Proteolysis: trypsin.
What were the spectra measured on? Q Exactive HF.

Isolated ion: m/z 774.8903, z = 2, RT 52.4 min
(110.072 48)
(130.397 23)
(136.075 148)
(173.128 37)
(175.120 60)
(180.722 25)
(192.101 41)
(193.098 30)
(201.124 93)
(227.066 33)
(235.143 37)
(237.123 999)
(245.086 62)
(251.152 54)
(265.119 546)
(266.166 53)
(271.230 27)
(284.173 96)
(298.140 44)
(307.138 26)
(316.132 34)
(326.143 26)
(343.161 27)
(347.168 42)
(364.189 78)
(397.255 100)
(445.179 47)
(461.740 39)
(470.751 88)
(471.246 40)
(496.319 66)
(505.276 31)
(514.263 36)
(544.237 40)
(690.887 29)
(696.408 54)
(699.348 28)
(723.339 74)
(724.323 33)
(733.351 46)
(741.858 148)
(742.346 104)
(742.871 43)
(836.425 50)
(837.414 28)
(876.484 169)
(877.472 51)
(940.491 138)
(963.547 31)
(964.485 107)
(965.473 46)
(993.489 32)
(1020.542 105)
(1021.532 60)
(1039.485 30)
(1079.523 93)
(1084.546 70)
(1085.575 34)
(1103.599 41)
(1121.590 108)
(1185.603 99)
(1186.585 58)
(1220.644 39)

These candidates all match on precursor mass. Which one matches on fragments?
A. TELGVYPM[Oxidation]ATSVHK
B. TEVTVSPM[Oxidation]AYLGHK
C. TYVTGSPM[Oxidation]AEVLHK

C; TYVTGSPM[Oxidation]AEVLHK. How many b and y ions does each candidate match? 2 for A, 1 for B and 11 for C.

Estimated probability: 0.99
What each peak is:
- y2 +HK, 284.17
- y3 +L, 397.26
- y4 +V, 496.32
- y6 +AE, 696.41
- y8 +PM[Oxidation], 940.49
- y8^2+, 470.75
- y9^2+ +S, 514.26
- y10 +G, 1084.55
- y11 +T, 1185.60
- b2 +TY, 265.12
- b3 +V, 364.19
- y8-H2O^2+, 461.74
- y10-CH4SO, 1020.54
- y11-CH4SO, 1121.59
- a2, 237.12
- int VT-CO, 173.13
- int VT, 201.12
- int LH, 251.15
- int PM[Oxidation]A, 316.13
- int TGSP, 343.16
- int PM[Oxidation]AE, 445.18
- imm(H), 110.07
- imm(Y), 136.08